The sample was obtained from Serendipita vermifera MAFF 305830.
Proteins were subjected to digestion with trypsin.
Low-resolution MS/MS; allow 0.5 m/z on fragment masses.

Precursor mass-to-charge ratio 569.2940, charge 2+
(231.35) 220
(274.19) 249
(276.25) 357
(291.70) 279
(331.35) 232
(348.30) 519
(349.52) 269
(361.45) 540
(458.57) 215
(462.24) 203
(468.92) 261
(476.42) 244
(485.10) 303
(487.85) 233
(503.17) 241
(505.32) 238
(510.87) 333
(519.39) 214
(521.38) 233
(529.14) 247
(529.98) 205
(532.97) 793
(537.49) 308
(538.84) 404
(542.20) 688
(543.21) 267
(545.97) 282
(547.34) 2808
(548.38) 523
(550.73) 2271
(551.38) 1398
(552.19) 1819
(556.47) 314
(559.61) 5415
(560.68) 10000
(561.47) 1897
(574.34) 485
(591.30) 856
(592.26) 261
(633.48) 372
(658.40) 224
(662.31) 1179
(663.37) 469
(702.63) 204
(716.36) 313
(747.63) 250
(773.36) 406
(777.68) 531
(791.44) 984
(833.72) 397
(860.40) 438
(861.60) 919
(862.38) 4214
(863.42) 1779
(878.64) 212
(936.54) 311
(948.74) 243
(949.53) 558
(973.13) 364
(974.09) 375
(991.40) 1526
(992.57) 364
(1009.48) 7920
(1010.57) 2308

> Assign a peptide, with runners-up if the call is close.
KFAEDGETLK (confidence 0.99)

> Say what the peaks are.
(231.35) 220 ?
(274.19) 249 y5 2+
(276.25) 357 b2
(291.70) 279 ?
(331.35) 232 ?
(348.30) 519 ?
(349.52) 269 ?
(361.45) 540 ?
(458.57) 215 ?
(462.24) 203 ?
(468.92) 261 ?
(476.42) 244 ?
(485.10) 303 ?
(487.85) 233 ?
(503.17) 241 ?
(505.32) 238 ?
(510.87) 333 ?
(519.39) 214 ?
(521.38) 233 ?
(529.14) 247 ?
(529.98) 205 ?
(532.97) 793 ?
(537.49) 308 ?
(538.84) 404 ?
(542.20) 688 ?
(543.21) 267 ?
(545.97) 282 ?
(547.34) 2808 y5
(548.38) 523 y5 M+1
(550.73) 2271 ?
(551.38) 1398 ?
(552.19) 1819 ?
(556.47) 314 ?
(559.61) 5415 ?
(560.68) 10000 parent-H2O 2+
(561.47) 1897 ?
(574.34) 485 b5-NH3
(591.30) 856 b5
(592.26) 261 b5 M+1
(633.48) 372 ?
(658.40) 224 ?
(662.31) 1179 y6
(663.37) 469 y6 M+1
(702.63) 204 ?
(716.36) 313 ?
(747.63) 250 ?
(773.36) 406 y7-H2O
(777.68) 531 ?
(791.44) 984 y7
(833.72) 397 ?
(860.40) 438 b8-H2O
(861.60) 919 ?
(862.38) 4214 y8
(863.42) 1779 y8 M+1
(878.64) 212 ?
(936.54) 311 ?
(948.74) 243 ?
(949.53) 558 ?
(973.13) 364 ?
(974.09) 375 ?
(991.40) 1526 b9
(992.57) 364 ?
(1009.48) 7920 y9
(1010.57) 2308 y9 M+1

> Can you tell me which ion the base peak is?
The peak at m/z 560.68 is parent-H2O 2+: the whole peptide after loss of water.

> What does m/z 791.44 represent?
That's y7 at m/z 791.44, in other words the last 7 residues (EDGETLK), charge 1+.